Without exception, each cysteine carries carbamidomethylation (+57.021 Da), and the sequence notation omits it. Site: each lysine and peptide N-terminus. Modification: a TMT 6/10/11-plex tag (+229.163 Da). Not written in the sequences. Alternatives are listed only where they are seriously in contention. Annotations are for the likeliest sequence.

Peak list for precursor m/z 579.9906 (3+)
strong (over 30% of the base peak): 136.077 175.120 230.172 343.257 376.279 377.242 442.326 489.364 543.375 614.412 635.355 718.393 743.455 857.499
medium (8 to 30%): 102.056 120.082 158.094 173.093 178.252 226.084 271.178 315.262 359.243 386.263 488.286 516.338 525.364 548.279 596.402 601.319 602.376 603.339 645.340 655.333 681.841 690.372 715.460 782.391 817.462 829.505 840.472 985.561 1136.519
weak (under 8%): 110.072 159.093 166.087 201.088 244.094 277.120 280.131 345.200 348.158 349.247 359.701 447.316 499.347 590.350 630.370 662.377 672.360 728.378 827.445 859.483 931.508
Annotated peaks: 175.120 -> y1; 359.243 -> y3; 488.286 -> y4; 635.355 -> y5; 782.391 -> y6; 343.257 -> b1; 442.326 -> b2; 543.375 -> b3; 614.412 -> b4; 743.455 -> b5; 857.499 -> b6; 158.094 -> y1-NH3; 271.178 -> y2-NH3; 718.393 -> y6-CH4SO; 817.462 -> y7-CH4SO; 931.508 -> y8-CH4SO; 525.364 -> b3-H2O; 596.402 -> b4-H2O; 840.472 -> b6-NH3; 315.262 -> a1; 715.460 -> a5; 829.505 -> a6; 173.093 -> TA internal; 201.088 -> AE internal; 226.084 -> EN-H2O internal; 244.094 -> EN internal; 277.120 -> FE internal; 348.158 -> FEA internal; 102.056 -> Imm-E; 120.082 -> Imm-F; 230.172 -> tag ion
Proposed peptide: IVTAENVM(ox)FEALR (99%)
Monoisotopic mass: 1736.9334 Da; Precursor mass error: +9.5 ppm; Share of listed intensity explained: 63%; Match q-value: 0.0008; Organism: Desulfitobacterium hafniense; Measured neutral mass: 1736.950 Da; Specificity: one end was not made by the enzyme; Residues the ladder does not order: A11-L12

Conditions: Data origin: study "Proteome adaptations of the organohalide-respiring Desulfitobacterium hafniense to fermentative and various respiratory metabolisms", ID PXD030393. Organism of origin: Desulfitobacterium hafniense DCB-2. The digestion used trypsin. MS2 spectra: HCD, acquired on Orbitrap Fusion Lumos.